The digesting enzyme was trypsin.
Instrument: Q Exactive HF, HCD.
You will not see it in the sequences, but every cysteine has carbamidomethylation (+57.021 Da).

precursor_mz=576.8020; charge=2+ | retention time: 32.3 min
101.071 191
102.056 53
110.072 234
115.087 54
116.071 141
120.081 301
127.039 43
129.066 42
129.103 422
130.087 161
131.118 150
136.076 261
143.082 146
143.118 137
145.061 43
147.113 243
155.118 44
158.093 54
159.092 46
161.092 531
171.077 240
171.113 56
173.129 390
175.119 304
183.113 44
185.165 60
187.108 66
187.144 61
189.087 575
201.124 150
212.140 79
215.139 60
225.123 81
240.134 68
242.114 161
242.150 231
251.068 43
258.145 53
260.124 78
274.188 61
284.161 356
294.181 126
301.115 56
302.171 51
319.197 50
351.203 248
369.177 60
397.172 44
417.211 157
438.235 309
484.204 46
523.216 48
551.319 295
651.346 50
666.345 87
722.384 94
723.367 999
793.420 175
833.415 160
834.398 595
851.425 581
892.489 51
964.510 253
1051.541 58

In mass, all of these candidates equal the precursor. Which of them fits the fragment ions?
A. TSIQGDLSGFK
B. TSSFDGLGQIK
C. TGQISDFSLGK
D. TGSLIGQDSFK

Which one? A, TSIQGDLSGFK.

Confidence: confident
Annotated peaks: 101.071: immonium Q, 120.081: immonium F, 129.103: y1-H2O, 130.087: y1-NH3, 145.061: int. SG, 147.113: y1, 161.092: a2, 171.077: b2-H2O, 173.129: int. SI-CO, 183.113: int. SI-H2O, 189.087: b2, 201.124: int. SI, 240.134: int. LSG-H2O, 242.150: int. IQ, 258.145: int. LSG, 284.161: b3-H2O, 294.181: y2, 301.115: int. QGD, 302.171: b3, 351.203: y3, 417.211: y8-H2O^2, 438.235: y4, 551.319: y5, 666.345: y6, 723.367: y7, 833.415: y8-H2O, 834.398: y8-NH3, 851.425: y8, 964.510: y9, 1051.541: y10